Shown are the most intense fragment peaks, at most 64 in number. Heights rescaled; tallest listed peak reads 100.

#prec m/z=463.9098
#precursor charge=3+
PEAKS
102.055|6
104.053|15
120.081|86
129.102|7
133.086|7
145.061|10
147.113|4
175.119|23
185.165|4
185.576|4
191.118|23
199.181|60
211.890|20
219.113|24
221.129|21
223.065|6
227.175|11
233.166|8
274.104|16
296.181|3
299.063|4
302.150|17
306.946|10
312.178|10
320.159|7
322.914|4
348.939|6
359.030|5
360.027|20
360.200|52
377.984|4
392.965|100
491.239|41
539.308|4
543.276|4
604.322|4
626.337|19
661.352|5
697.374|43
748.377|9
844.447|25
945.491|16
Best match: SGEIVGVSGLMGAGR
Match confidence: very high
Next best: none close
Modifications: none
Precursor mass error: -0.5 ppm
Intensity explained: 24%
Bonds covered: 9 of 14
Protein: Ribose import ATP-binding protein RbsA (rbsA, P36947)
Measured neutral mass: 1388.708 Da
Matched peaks:
360.200,y4+
491.239,y5+
175.119,y1+
274.104,b3+
104.053,imm M
145.061,b2+
748.377,y8+
102.055,imm E
661.352,y7+
604.322,y6+
543.276,b6+

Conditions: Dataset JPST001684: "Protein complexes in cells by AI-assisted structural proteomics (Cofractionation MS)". Species: Bacillus subtilis subsp. subtilis str. 168. The sample: strain: 168. Enzymatic digestion was performed using trypsin. The mass spectrometer used for acquisition was Q Exactive.